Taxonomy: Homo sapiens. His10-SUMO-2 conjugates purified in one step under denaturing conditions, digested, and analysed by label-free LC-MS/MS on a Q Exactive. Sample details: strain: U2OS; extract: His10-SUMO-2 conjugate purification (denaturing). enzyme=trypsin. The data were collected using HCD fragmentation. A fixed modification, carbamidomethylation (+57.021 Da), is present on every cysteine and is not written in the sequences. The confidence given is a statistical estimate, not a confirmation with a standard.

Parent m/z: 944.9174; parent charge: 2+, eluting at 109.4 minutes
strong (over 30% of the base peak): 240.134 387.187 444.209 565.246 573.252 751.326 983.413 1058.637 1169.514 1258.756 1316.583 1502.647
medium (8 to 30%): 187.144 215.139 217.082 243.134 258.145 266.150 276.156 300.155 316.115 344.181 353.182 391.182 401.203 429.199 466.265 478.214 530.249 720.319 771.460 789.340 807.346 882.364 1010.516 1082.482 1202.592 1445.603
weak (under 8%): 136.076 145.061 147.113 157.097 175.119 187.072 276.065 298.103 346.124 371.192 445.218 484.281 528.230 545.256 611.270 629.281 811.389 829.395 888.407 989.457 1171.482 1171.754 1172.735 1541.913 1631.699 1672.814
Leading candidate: [+43.0058]-TLEGEFSVTMWSSDEK - confident, 99%
Molecular formula: C81H121N19O31S
Theoretical neutral mass: 1887.8197 Da
Mass error: +0.3 ppm
Share of listed intensity explained: 70%
Bonds covered: 15 of 15
From protein: Transcriptional repressor protein YY1 (YY1, P25490)
Position in protein: 214-229
Organism: Homo sapiens
Observed mass: 1887.820 Da
Peak labels:
- y8, 983.413
- b2-H2O, 240.134
- b5, 573.252
- y10, 1169.514
- y11, 1316.583
- y5, 565.246
- b3, 387.187
- y6, 751.326
- y13, 1502.647
- b4, 444.209
- b2, 258.145
- y9, 1082.482
- y7, 882.364
- int LE, 243.134
- y4, 478.214
- int LE-CO, 215.139
- b6, 720.319
- int LEG, 300.155
- int EGE, 316.115
- int LEGE, 429.199
- y2, 276.156
- b7-H2O, 789.340
- b7, 807.346
- y3, 391.182
- y1, 147.113
- y14, 1631.699
- b8-H2O, 888.407
- b9-H2O, 989.457
- int EGE-H2O, 298.103
- int EG, 187.072
- b1, 145.061
- a5, 545.256